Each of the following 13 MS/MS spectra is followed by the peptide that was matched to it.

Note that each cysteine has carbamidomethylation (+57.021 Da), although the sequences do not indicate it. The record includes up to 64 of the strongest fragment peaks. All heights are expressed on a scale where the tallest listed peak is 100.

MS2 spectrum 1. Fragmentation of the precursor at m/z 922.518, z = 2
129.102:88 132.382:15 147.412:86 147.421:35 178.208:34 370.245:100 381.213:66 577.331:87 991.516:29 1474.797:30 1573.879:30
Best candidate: AAKVLEQLTGQQPVFSK (confidence 90%)
Intensity explained: 72%
Peaks accounted for: 381.213 is y(3), 577.331 is y(5), 991.516 is y(9), 1474.797 is y(13), 1573.879 is y(14), 370.245 is b(4), 129.102 is y(1)-H2O

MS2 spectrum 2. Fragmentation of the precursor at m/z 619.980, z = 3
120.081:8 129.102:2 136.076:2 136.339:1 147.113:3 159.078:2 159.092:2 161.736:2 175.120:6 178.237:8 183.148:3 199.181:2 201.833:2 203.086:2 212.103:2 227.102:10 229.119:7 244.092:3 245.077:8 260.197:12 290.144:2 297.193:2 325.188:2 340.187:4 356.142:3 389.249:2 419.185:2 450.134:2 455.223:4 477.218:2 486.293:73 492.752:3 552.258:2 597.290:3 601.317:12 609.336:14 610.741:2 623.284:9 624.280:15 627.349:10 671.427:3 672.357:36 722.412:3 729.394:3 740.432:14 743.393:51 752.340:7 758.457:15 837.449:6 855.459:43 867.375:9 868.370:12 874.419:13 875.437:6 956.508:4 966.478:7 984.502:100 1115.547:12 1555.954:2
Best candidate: ELREVLDEMAADPELK (confidence 99%)
Intensity explained: 71%
Peaks accounted for: 147.113 is y(1), 260.197 is y(2), 486.293 is y(4), 601.317 is y(5), 672.357 is y(6), 743.393 is y(7), 627.349 is b(5), 740.432 is b(6), 855.459 is b(7), 984.502 is b(8), 492.752 is b(8) 2+, 1115.547 is b(9), 129.102 is y(1)-H2O, 609.336 is b(5)-H2O, 837.449 is b(7)-H2O, 956.508 is a(8), 203.086 is int MA, 227.102 is int PE, 229.119 is int EV, 245.077 is int DE, 340.187 is int PEL

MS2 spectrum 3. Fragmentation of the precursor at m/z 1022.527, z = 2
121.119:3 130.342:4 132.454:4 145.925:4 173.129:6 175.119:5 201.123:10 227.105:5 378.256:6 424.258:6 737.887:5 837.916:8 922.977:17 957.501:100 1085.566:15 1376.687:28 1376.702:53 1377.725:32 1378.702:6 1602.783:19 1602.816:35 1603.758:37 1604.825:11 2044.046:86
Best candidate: TVLGAPEPGHQPSGAEIVER (confidence 90%)
Intensity explained: 55%
Peaks accounted for: 175.119 is y(1), 957.501 is y(9), 1085.566 is y(10), 1376.687 is y(13), 1602.783 is y(15), 201.123 is b(2), 424.258 is b(5)-H2O, 173.129 is a(2), 2044.046 is precursor

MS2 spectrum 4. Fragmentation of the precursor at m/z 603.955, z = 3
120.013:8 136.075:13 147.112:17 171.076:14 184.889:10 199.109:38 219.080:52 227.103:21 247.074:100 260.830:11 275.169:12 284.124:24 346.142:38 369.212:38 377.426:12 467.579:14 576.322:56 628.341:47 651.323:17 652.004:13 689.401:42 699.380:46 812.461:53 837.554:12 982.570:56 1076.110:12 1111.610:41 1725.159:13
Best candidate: DMVYPTDNNAIAMVQK (confidence 90%)
Intensity explained: 46%
From protein: Structural maintenance of chromosomes protein (LOC113505843, A0A7E5WUG4)
Peaks accounted for: 147.112 is y(1), 275.169 is y(2), 576.322 is y(5), 689.401 is y(6), 651.323 is y(12) 2+, 247.074 is b(2), 346.142 is b(3), 219.080 is a(2), 199.109 is int PT, 136.075 is imm Y

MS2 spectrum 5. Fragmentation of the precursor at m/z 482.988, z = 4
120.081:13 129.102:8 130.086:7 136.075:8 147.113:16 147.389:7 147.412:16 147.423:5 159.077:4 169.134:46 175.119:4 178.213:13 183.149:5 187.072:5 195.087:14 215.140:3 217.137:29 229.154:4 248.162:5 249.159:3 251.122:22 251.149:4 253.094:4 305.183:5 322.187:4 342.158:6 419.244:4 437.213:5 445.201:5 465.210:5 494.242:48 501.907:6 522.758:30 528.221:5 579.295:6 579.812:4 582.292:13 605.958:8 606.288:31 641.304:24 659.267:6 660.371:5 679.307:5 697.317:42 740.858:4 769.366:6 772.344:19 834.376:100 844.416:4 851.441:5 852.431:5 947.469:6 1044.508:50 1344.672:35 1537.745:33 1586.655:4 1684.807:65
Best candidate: IMFGHGEIPLHDNYGTK (confidence 99%)
Intensity explained: 67%
From protein: GDP-fucose protein O-fucosyltransferase 2 (LOC113492331, A0A7E5VBC9)
Peaks accounted for: 147.113 is y(1), 248.162 is y(2), 305.183 is y(3), 582.292 is y(5), 697.317 is y(6), 834.376 is y(7), 947.469 is y(8), 1044.508 is y(9), 522.758 is y(9) 2+, 579.295 is y(10) 2+, 740.858 is y(13) 2+, 494.242 is y(13) 3+, 1537.745 is y(14), 769.366 is y(14) 2+, 1684.807 is y(15), 605.958 is y(16) 3+, 772.344 is b(7), 129.102 is y(1)-H2O, 130.086 is y(1)-NH3, 679.307 is y(6)-H2O, 217.137 is a(2), 159.077 is int GT, 187.072 is int GE, 195.087 is int GH, 251.149 is int LH, 253.094 is int HD, 342.158 is int FGH, 437.213 is int HGEI, 120.081 is imm F, 136.075 is imm Y

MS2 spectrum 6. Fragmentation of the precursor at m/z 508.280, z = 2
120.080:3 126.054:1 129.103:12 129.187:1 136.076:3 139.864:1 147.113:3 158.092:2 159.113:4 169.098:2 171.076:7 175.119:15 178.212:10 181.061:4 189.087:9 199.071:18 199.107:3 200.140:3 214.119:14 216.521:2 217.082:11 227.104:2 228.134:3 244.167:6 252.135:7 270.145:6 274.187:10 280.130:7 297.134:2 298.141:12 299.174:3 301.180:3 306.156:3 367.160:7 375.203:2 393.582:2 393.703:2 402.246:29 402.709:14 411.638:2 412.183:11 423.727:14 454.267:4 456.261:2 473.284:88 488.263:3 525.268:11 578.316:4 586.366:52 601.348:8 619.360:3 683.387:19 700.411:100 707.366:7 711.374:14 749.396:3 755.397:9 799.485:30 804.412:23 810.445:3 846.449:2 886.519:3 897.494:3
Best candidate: ESVNLAQVR (confidence 99%)
Intensity explained: 67%
Peaks accounted for: 175.119 is y(1), 274.187 is y(2), 402.246 is y(3), 473.284 is y(4), 586.366 is y(5), 700.411 is y(6), 799.485 is y(7), 886.519 is y(8), 217.082 is b(2), 158.092 is y(1)-NH3, 456.261 is y(4)-NH3, 683.387 is y(6)-NH3, 199.071 is b(2)-H2O, 298.141 is b(3)-H2O, 412.183 is b(4)-H2O, 525.268 is b(5)-H2O, 189.087 is a(2), 200.140 is int NL-CO, 214.119 is int VN, 228.134 is int NL, 299.174 is int NLA

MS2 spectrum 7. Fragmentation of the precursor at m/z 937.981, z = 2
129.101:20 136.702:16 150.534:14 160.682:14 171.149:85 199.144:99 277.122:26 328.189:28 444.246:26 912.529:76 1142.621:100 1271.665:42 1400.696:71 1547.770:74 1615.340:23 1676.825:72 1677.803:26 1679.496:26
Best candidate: VVEFEETEAQLRPAEK (confidence 90%)
Intensity explained: 86%
From protein: THO complex subunit 5 homolog (LOC113499002, A0A7E5W3A9)
Peaks accounted for: 444.246 is y(4), 912.529 is y(8), 1142.621 is y(10), 1271.665 is y(11), 1400.696 is y(12), 1547.770 is y(13), 1676.825 is y(14), 199.144 is b(2), 328.189 is b(3), 129.101 is y(1)-H2O, 171.149 is a(2), 277.122 is int EF

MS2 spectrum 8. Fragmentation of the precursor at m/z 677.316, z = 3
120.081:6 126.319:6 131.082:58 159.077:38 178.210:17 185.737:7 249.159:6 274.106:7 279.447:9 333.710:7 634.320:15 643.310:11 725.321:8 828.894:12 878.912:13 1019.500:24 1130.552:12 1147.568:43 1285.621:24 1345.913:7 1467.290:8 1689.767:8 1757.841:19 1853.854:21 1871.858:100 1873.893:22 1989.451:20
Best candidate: SADTEELHQLDETREEK (confidence 90%)
Intensity explained: 60%
From protein: Plastin-3 (LOC113498282, A0A7E5W093)
Peaks accounted for: 1019.500 is y(8), 1147.568 is y(9), 878.912 is y(14) 2+, 1871.858 is y(15), 159.077 is b(2), 274.106 is b(3), 1130.552 is y(9)-NH3, 1853.854 is y(15)-H2O, 131.082 is a(2)

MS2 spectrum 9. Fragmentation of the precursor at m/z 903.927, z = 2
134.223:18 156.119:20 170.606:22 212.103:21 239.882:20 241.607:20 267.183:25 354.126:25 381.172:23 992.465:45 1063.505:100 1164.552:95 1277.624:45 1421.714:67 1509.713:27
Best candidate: NPSSGSLTASASEGGSLER (confidence 90%)
Intensity explained: 53%
From protein: Protein FAM102A (LOC113493694, A0A7E5VGP5)
Peaks accounted for: 992.465 is y(10), 1063.505 is y(11), 1164.552 is y(12), 1277.624 is y(13), 212.103 is b(2)

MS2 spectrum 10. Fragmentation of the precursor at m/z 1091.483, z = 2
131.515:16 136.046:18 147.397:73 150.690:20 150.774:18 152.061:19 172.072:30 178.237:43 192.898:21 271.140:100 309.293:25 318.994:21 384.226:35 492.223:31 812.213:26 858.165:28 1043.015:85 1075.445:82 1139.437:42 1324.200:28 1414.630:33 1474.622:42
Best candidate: GNVLLM(ox)GDNIGDAGM(ox)AEGMER (confidence 90%)
Intensity explained: 43%
From protein: 5'-nucleotidase (LOC113508579, A0A7E5X2R7)
Peaks accounted for: 492.223 is y(4), 1139.437 is y(11), 172.072 is b(2), 271.140 is b(3), 384.226 is b(4), 1075.445 is y(11)-CH4SO, 1474.622 is y(15)-CH4SO

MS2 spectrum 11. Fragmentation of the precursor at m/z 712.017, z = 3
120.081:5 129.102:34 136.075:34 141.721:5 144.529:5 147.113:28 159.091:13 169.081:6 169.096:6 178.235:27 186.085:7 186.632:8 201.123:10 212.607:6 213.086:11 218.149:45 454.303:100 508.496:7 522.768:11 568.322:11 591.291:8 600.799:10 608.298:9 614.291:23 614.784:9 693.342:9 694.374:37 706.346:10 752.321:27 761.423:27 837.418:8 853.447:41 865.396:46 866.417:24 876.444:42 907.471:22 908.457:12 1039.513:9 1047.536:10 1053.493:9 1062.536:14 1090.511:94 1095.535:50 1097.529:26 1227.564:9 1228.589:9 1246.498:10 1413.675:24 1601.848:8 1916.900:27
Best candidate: YSDRTELPAGHWLQFDAK (confidence 90%)
Intensity explained: 50%
Peaks accounted for: 147.113 is y(1), 218.149 is y(2), 608.298 is y(5), 907.471 is y(7), 522.768 is y(8) 2+, 752.321 is b(6), 865.396 is b(7), 1090.511 is b(10), 1227.564 is b(11), 614.291 is b(11) 2+, 1413.675 is b(12), 1916.900 is b(16), 129.102 is y(1)-H2O, 201.123 is y(2)-NH3, 876.444 is y(15)-NH3 2+, 706.346 is precursor-NH3 3+, 169.096 is int PA, 120.081 is imm F, 136.075 is imm Y, 159.091 is imm W

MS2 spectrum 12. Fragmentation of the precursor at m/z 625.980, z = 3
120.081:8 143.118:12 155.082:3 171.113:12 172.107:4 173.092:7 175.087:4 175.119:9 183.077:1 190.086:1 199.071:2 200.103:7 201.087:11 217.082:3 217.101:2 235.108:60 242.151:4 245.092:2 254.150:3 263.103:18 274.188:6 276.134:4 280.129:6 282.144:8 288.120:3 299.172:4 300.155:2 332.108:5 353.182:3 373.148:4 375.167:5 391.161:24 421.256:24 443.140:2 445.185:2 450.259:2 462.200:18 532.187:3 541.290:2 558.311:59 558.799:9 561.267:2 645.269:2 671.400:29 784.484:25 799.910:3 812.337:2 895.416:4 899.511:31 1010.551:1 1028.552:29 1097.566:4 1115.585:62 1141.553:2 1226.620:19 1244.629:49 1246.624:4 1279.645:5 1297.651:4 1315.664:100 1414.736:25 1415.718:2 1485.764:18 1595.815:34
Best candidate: DFQAVAESEDLLHFVR (confidence 99%)
Intensity explained: 92%
Peaks accounted for: 175.119 is y(1), 274.188 is y(2), 421.256 is y(3), 558.311 is y(4), 671.400 is y(5), 784.484 is y(6), 899.511 is y(7), 450.259 is y(7) 2+, 1028.552 is y(8), 1115.585 is y(9), 1244.629 is y(10), 1315.664 is y(11), 1414.736 is y(12), 1485.764 is y(13), 263.103 is b(2), 391.161 is b(3), 462.200 is b(4), 561.267 is b(5), 541.290 is y(4)-NH3, 1010.551 is y(8)-H2O, 1097.566 is y(9)-H2O, 1226.620 is y(10)-H2O, 1297.651 is y(11)-H2O, 1595.815 is y(14)-H2O, 245.092 is b(2)-H2O, 373.148 is b(3)-H2O, 235.108 is a(2), 143.118 is int AV-CO, 171.113 is int AV, 172.107 is int QA-CO, 173.092 is int AE-CO, 183.077 is int AE-H2O, 199.071 is int ES-H2O, 200.103 is int QA, 201.087 is int AE, 217.082 is int ES, 242.151 is int AVA, 276.134 is int FQ, 282.144 is int VAE-H2O, 288.120 is int AES, 299.172 is int QAV, 300.155 is int VAE, 332.108 is int SED, 120.081 is imm F

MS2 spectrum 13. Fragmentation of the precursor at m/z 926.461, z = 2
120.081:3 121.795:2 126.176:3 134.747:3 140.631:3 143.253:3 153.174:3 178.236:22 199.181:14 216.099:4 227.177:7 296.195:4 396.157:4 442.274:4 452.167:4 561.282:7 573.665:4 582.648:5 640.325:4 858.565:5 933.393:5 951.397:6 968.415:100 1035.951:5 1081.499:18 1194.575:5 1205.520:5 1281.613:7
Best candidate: LLESQSIIPCFENSSK (confidence 90%)
Intensity explained: 65%
From protein: Bifunctional 3'-phosphoadenosine 5'-phosphosulfate synthase isoform X1 (LOC113502400, A0A7E5WGC3)
Peaks accounted for: 968.415 is y(8), 1081.499 is y(9), 1194.575 is y(10), 1281.613 is y(11), 227.177 is b(2), 951.397 is y(8)-NH3, 640.325 is b(6)-H2O, 199.181 is a(2), 216.099 is int SQ, 120.081 is imm F

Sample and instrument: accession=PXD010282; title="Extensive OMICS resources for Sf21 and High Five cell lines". The study covers Spodoptera frugiperda and Trichoplusia ni. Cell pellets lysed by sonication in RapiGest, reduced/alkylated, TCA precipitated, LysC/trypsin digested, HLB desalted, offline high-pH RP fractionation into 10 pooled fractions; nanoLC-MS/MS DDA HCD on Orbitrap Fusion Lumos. Proteins were cut into peptides with trypsin. Where isotope peaks gave a fragment's charge, it was converted to its singly charged m/z.